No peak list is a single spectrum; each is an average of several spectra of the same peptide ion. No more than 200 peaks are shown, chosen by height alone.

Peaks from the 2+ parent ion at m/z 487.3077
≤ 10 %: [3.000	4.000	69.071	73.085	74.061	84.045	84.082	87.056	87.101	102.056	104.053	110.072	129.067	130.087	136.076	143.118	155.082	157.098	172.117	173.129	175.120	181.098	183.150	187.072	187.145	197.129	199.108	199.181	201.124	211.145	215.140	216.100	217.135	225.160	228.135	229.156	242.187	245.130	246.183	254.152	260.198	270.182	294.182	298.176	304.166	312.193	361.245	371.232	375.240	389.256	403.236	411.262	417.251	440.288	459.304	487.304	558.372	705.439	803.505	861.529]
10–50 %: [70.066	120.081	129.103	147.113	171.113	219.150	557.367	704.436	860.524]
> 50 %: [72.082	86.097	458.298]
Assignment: LGVFVPTLK
Est. probability: 0.99
Also possible: none in contention
Modified residues: none
Calculated mass: 972.6008 Da
Intensity explained: 85%
Backbone bonds with an ion: 8 of 8
From protein: RepFIB replication protein A (repB, Q57154)
Order not shown by the fragments: none
Peak labels: 147.113 = y1, 260.198 = y2, 361.245 = y3, 458.298 = y4, 557.367 = y5, 704.436 = y6, 803.505 = y7, 860.524 = y8, 171.113 = b2, 270.182 = b3, 417.251 = b4, 129.103 = y1-H2O, 130.087 = y1-NH3, 440.288 = y4-H2O, 143.118 = a2, 242.187 = a3, 389.256 = a4, 487.304 = p^2+, 157.098 = int GV, 181.098 = int PT-H2O, 187.145 = int TL-CO, 197.129 = int VP, 199.108 = int PT, 215.140 = int TL, 294.182 = int PTL-H2O, 298.176 = int VPT, 304.166 = int GVF, 312.193 = int PTL, 403.236 = int GVFV, 411.262 = int VPTL, 70.066 = imm. P, 72.082 = imm. V, 74.061 = imm. T, 84.082 = imm. K-NH3, 86.097 = imm. L/I, 120.081 = imm. F, 73.085 = imm. V iso1, 87.101 = imm. L/I iso1, 172.117 = b2 iso1, 459.304 = y4 iso1, 558.372 = y5 iso1, 705.439 = y6 iso1, 861.529 = y8 iso1

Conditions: The sample derives from Escherichia coli. The experiment used HCD for fragmentation.